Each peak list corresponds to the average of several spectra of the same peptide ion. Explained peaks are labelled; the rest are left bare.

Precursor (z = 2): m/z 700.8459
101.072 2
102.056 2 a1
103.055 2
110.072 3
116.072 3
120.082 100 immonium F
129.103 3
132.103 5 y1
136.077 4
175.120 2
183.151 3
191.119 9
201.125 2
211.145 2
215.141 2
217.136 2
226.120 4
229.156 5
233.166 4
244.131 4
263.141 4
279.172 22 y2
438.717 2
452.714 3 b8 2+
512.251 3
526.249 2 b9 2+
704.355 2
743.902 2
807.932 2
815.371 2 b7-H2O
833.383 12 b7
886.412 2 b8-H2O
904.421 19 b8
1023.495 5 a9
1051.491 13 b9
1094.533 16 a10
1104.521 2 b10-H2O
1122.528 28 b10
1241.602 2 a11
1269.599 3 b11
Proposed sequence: EDRLFGDAFAFI, 0.90
PTMs: none; Calculated mass: 1399.6772 Da; Bond coverage: 5 of 11; Protein's organism: Escherichia coli; Residues the ladder does not order: E1-D7

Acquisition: The material is from Escherichia coli. The fragmentation method was HCD.